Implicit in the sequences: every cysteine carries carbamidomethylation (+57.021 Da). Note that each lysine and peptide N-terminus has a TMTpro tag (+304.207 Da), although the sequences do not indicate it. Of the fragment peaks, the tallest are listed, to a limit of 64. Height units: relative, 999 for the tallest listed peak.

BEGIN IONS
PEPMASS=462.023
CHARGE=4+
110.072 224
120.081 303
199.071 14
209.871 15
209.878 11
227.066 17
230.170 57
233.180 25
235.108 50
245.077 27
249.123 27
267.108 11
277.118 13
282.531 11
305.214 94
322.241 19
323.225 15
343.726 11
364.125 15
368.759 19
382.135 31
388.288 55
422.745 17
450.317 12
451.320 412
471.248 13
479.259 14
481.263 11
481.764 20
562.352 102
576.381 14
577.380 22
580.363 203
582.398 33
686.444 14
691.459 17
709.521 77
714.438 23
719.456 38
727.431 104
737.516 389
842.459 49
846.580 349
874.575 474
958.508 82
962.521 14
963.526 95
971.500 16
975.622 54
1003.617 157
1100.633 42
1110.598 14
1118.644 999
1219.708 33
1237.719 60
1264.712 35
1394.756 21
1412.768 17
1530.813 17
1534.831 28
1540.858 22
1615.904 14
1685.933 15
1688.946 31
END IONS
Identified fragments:
451.32,y1
580.36,y2
727.43,y3
842.46,y4
971.50,y5
737.52,b1
874.58,b2
1003.62,b3
1118.64,b4
1394.76,b6
562.35,y2-H2O
1100.63,b4-H2O
709.52,a1
846.58,a2
975.62,a3
227.07,int(ED-H2O)
245.08,int(ED)
249.12,int(FE-CO)
267.11,int(HE)
277.12,int(FE)
364.13,int(HED-H2O)
382.14,int(HED)
110.07,Imm-H
120.08,Imm-F
305.21,intact tag
Assignment: KHEDFEK, 99%
PTMs: only the fixed ones
Chemical formula: C65[13C]21H136N14[15N]6O23
Backbone bonds with an ion: 6 of 6
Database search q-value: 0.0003
Protein match: Spectrin alpha chain, non-erythrocytic 1 (SPTAN1, A0A9F2WB58)
Location: 520-526
Measured neutral mass: 1844.063 Da

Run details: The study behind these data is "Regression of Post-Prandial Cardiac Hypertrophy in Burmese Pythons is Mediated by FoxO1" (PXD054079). In terms of species, the sample is from Python bivittatus. The sample: material: heart ventricle tissue; mixed: pooled feeding timepoints (TMT multiplex). Enzyme: trypsin. Instrument of acquisition: Q Exactive HF-X. The peak lists were processed by MaxQuant, which moves fragments of known charge to their 1+ m/z.